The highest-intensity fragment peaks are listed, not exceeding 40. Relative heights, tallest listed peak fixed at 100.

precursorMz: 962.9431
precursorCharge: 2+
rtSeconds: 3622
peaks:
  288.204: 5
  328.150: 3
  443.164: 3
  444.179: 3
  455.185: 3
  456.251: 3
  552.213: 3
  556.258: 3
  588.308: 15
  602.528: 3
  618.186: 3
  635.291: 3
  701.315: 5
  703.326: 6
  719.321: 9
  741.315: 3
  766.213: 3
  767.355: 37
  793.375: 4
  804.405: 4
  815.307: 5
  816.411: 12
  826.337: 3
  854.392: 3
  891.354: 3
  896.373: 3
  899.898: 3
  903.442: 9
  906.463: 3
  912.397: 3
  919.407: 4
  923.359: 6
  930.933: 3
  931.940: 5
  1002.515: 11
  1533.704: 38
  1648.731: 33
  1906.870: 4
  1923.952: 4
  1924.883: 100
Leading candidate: LYDPTEGM(+15.99)VSIDGQDIR
Probability: 99%
Runners-up: -
Modifications: oxidation on M8; Elemental formula: C81H129N21O31S; Calculated monoisotopic mass: 1923.8884 Da; Precursor error: -8.7 ppm; Cleavages seen: 9 of 16; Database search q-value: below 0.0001; From protein: ATP binding cassette subfamily B member 1 (ABCB1, A0A3Q1MAB2); Residues: 443-459; Protein's organism: Bos taurus
Annotation: {"288.20": "y2", "588.31": "y5", "703.33": "y6", "816.41": "y7", "903.44": "y8", "1002.52": "y9", "1533.70": "y14", "767.36": "y14^2", "1648.73": "y15", "719.32": "b6", "923.36": "b8", "701.32": "b6-18", "1924.88": "p"}

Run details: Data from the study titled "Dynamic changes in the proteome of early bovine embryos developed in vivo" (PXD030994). The sample derives from Bos taurus. Recorded for this sample: strain: Holstein (donor dams); material: pooled embryos; setting: developed in vivo; time: 8-12 cell stage. Digestion protease: trypsin. Instrument of acquisition: timsTOF Pro.